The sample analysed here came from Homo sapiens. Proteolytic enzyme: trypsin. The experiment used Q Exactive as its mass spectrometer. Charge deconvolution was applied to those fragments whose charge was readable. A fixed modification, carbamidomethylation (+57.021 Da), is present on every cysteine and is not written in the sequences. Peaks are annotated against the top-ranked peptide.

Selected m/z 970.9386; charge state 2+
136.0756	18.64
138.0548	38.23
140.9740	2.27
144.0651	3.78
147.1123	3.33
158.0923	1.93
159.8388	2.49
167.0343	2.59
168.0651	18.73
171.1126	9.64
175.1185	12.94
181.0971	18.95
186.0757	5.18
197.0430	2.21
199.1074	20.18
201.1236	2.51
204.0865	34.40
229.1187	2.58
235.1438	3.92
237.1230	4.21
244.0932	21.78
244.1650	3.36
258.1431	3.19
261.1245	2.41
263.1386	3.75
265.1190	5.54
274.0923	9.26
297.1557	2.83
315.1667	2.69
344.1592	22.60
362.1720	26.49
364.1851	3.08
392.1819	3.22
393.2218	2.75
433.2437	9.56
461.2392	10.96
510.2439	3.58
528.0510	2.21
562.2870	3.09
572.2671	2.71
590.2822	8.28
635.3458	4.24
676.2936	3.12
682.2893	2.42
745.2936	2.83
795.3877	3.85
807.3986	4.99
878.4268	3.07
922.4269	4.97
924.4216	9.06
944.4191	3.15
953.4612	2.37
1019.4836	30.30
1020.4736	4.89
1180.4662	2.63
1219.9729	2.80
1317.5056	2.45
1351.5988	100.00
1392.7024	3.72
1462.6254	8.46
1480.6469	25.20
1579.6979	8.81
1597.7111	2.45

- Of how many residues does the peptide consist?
  Length: 16 residues.

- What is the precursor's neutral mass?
  The value is 1939.863 Da, the product of (m/z − 1.00728) and 2.

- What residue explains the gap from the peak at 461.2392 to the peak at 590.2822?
  The distance between the peaks is 129.0430, which fits the residue mass of glutamate (E), 129.0426.

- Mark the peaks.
  y1 +R	175.12
y3 +AF	393.22
y5 +CE	682.29
y6 +I	795.39
y7 +E	924.42
y11	1351.60
y11²⁺	676.29
y12 +E	1480.65
y13 +V	1579.70
y15²⁺ +TY	922.43
b2 +PT	199.11
b3 +Y	362.17
b4 +V	461.24
b5 +E	590.28
y1-NH3	158.09
y12-H2O	1462.63
b2-H2O	181.10
b3-H2O	344.16
b5-H2O	572.27
a2	171.11
a4	433.24
a5	562.29
internal VE-CO	201.12
internal VE	229.12
internal YV-CO	235.14
internal TY-CO	237.12
internal YV	263.14
internal TY	265.12
internal TYV	364.19
internal YVE	392.18
Imm-Y	136.08

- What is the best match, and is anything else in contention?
  PTYVEPTNDEICEAFR
How sure: very high

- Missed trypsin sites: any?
  No.

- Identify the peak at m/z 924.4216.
  Peak at m/z 924.4216, assigned y7: the last 7 residues (EICEAFR), charge 1+.

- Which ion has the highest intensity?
  You are looking at y11 at m/z 1351.5988, which corresponds to the last 11 residues (PTNDEICEAFR), charge 1+.